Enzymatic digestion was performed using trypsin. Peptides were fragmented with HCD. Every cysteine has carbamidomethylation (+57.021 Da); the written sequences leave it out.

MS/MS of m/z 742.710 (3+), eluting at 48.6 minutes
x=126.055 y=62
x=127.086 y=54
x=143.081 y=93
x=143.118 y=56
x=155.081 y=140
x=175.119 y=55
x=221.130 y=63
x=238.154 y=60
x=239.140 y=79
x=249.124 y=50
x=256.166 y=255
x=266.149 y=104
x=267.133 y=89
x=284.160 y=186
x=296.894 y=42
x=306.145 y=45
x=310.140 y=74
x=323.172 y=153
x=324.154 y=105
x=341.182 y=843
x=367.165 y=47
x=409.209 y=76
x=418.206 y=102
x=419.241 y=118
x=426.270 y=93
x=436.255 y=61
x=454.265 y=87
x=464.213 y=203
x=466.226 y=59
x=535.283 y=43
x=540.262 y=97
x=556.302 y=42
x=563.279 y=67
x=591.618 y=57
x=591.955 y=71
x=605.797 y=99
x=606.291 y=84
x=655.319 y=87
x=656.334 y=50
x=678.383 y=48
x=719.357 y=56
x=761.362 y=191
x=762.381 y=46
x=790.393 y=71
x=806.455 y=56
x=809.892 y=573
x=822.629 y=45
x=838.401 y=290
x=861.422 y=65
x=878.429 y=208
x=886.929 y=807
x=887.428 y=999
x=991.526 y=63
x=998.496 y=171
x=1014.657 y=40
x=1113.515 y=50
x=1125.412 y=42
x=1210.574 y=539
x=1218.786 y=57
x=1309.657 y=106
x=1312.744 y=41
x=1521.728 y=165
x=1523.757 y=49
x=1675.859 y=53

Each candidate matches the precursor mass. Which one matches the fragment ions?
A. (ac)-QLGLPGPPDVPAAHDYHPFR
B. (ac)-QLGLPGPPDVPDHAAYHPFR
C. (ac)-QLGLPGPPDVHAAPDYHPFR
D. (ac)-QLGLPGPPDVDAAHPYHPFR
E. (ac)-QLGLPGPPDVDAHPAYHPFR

Answer B: (ac)-QLGLPGPPDVPDHAAYHPFR. Tally of matched b and y ions: 17 for A, 20 for B, 17 for C, 16 for D and 17 for E.

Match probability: 99%
Labelled peaks:
887.43 → y16(2+)+i
341.18 → b3
886.93 → y16(2+)
809.89 → y14(2+)
1210.57 → y10
838.40 → y15(2+)
256.17 → a2
878.43 → y16-17(2+)
464.21 → PGPPD internal
761.36 → y13(2+)
284.16 → b2
998.50 → y8
1521.73 → y13
323.17 → b3-18
155.08 → PG internal
419.24 → y3
1309.66 → y11
324.15 → b3-17
266.15 → b2-18
605.80 → y10(2+)
143.08 → a1
426.27 → a4
267.13 → b2-17
655.32 → y11(2+)
454.27 → b4
409.21 → PPDV internal
310.14 → PPD internal
790.39 → y6
563.28 → PGPPDV internal
861.42 → y7
436.26 → b4-18
719.36 → y5
175.12 → y1
127.09 → PG-28 internal
1113.52 → y9
306.15 → AAY internal
556.30 → y4